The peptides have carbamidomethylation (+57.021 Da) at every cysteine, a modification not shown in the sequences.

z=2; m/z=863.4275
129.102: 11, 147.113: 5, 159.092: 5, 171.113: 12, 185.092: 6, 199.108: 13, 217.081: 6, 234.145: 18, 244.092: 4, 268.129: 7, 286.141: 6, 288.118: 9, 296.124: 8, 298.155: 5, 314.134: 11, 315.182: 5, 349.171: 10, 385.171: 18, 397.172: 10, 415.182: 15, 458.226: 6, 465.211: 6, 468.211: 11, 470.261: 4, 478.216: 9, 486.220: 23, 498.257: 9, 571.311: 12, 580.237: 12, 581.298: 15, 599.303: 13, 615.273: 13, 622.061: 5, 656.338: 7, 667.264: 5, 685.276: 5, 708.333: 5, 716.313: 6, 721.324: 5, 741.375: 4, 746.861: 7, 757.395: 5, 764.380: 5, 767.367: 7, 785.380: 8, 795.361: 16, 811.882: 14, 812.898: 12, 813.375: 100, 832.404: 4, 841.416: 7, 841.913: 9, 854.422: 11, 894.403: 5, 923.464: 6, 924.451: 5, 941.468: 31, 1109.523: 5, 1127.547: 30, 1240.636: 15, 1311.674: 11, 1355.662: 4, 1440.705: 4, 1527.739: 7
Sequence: TPSEALWKPTHEDSK (confident)
Mods: none
Molecular formula: C76H116N20O26
Error: +2.0 ppm
Intensity explained: 87%
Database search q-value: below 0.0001
Source protein: General transcription factor 3C polypeptide 4 (GTF3C4, Q9UKN8)
Residues: 591-605
Species: Homo sapiens
Precursor neutral mass: 1724.840 Da
Residues the ladder does not order: none
Fragment ions:
129.10  y1-H2O
147.11  y1
159.09  immonium W
171.11  a2
185.09  int. PS
199.11  b2
217.08  int. SE
234.15  y2
268.13  b3-H2O
286.14  b3
288.12  int. SEA
296.12  int. PSE-H2O
314.13  int. PSE
315.18  int. WK
349.17  y3
385.17  int. PSEA
397.17  b4-H2O
415.18  b4
458.23  a5
465.21  int. PTHE
468.21  b5-H2O
478.22  y4
486.22  b5
498.26  int. PSEAL
571.31  a6
580.24  int. PTHED
581.30  b6-H2O
599.30  b6
615.27  y5
656.34  y11++
667.26  int. PTHEDS
716.31  y6
746.86  b13++
764.38  y13++
767.37  b7-H2O
785.38  b7
795.36  y7-H2O
812.90  y14++
813.38  y7
854.42  prec-H2O++
923.46  y8-H2O
924.45  y8-NH3
941.47  y8
1127.55  y9
1240.64  y10
1311.67  y11
1440.71  y12
1527.74  y13

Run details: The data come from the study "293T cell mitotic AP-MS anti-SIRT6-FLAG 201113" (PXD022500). Taxonomy: Homo sapiens. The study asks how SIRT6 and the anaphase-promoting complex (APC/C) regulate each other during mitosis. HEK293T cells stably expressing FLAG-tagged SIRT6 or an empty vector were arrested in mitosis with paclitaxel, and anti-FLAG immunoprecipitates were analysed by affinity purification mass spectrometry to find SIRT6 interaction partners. Sample conditions: strain: HEK293T; material: cells; treatment: paclitaxel (mitotic arrest); time: mitosis; medium: DMEM with 10% fetal bovine serum; extract: anti-FLAG immunoprecipitation, in-gel digest. Protein digestion was performed with trypsin. MS instrument: Q Exactive HF | fragmentation: HCD.